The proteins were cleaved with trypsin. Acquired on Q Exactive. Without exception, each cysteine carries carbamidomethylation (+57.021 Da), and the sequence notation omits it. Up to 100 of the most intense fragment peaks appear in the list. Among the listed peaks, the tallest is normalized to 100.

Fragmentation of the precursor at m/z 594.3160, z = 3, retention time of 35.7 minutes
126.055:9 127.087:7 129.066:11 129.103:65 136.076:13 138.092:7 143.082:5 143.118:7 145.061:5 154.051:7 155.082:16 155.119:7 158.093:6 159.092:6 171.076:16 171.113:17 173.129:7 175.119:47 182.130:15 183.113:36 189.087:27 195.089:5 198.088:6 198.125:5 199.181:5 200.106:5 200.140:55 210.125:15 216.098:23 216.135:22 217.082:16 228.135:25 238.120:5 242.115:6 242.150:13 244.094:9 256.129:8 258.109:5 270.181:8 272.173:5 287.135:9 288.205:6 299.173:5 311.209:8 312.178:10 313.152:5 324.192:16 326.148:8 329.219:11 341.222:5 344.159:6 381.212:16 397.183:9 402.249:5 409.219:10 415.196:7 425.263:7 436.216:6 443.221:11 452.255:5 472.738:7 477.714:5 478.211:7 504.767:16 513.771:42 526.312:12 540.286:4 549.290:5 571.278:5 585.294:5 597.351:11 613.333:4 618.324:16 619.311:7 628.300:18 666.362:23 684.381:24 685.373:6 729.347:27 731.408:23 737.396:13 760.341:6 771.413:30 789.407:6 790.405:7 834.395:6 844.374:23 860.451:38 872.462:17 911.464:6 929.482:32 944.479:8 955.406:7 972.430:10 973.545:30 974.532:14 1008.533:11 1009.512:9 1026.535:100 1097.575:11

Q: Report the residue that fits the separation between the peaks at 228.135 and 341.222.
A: They sit 113.087 apart, and that matches leucine or isoleucine (L/I) (residue mass 113.084).

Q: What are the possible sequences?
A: QVLGASGAAPGTSSATHLR [99%]

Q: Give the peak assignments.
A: 175.119 is y1; 288.205 is y2; 425.263 is y3; 526.312 is y4; 597.351 is y5; 771.413 is y7; 872.462 is y8; 929.482 is y9; 1026.535 is y10; 513.771 is y10++; 549.290 is y11++; 228.135 is b2; 341.222 is b3; 613.333 is b7; 1097.575 is b13; 158.093 is y1-NH3; 911.464 is y9-H2O; 1008.533 is y10-H2O; 1009.512 is y10-NH3; 504.767 is y10-H2O++; 540.286 is y11-H2O++; 210.125 is b2-H2O; 324.192 is b3-NH3; 381.212 is b4-NH3; 452.255 is b5-NH3; 666.362 is b8-H2O; 737.396 is b9-H2O; 200.140 is a2; 127.087 is PG-CO internal; 129.066 is GA internal; 143.082 is AA internal; 143.118 is LG-CO internal; 145.061 is SG internal; 155.082 is PG internal; 171.076 is TS-H2O internal; 171.113 is LG internal; 189.087 is TS internal; 198.088 is GAS-H2O internal; 200.106 is GAA internal; 216.098 is GAS internal; 238.120 is PGT-H2O internal; 242.150 is LGA internal; 256.129 is PGT internal; 270.181 is VLG internal; 287.135 is ASGA internal; 397.183 is SATH internal

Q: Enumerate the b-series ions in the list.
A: b2, b3, b7 and b13.

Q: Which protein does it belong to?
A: poly(A)-specific ribonuclease (BN1205_074125, V4Z9T3), residues 451 to 469.

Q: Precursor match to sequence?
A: The mass error is +1.9 ppm, as the calculated m/z is 594.3149.

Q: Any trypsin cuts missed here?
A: Zero missed sites.